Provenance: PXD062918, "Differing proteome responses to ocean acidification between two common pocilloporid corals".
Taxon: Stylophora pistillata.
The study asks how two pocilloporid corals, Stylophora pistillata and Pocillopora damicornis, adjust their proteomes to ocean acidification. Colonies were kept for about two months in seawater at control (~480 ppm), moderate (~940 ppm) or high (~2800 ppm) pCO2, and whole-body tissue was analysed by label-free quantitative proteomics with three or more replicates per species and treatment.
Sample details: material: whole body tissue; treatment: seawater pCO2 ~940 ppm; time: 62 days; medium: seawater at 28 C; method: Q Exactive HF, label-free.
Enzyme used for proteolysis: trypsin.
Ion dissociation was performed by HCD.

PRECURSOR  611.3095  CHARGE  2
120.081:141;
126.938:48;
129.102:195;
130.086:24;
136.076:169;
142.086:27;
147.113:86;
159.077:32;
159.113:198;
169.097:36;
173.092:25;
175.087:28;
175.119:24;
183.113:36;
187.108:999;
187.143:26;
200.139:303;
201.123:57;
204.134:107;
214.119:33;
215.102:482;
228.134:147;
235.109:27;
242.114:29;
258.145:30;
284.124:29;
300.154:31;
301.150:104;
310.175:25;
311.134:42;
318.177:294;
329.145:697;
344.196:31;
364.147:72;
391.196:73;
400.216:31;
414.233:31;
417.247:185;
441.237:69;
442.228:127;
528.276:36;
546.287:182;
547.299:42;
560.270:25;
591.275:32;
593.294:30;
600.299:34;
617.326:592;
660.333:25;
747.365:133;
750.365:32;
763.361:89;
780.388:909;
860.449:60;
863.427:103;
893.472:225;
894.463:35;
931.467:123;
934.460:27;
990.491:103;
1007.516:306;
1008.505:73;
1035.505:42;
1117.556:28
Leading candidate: DVNLYAEVNGK
How sure: 99%
Modifications: none | Molecular formula: C53H84N14O19 | Mass error: +0.6 ppm | Explained intensity: 80% | Protein: Translocon-associated protein subunit delta (Ssr4, A0A2B4RSC0) | Residues: 61-71 | Organism: Stylophora pistillata | Observed mass: 1220.604 Da
Peak assignments: 187.108 (a2) | 780.388 (y7) | 329.145 (b3) | 617.326 (y6) | 215.102 (b2) | 1007.516 (y9) | 200.139 (internal-NL-CO) | 318.177 (y3) | 893.472 (y8) | 129.102 (y1-H2O) | 417.247 (y4) | 546.287 (y5) | 136.076 (Imm-Y) | 228.134 (internal-NL) | 442.228 (b4) | 204.134 (y2) | 301.150 (a3) | 990.491 (y9-NH3) | 763.361 (y7-NH3) | 147.113 (y1) | 391.196 (internal-NLY) | 364.147 (internal-YAE) | 311.134 (b3-H2O) | 528.276 (y5-H2O) | 600.299 (y6-NH3) | 214.119 (internal-VN) | 400.216 (y4-NH3) | 414.233 (a4) | 300.154 (internal-AEV) | 235.109 (internal-YA) | 130.086 (y1-NH3)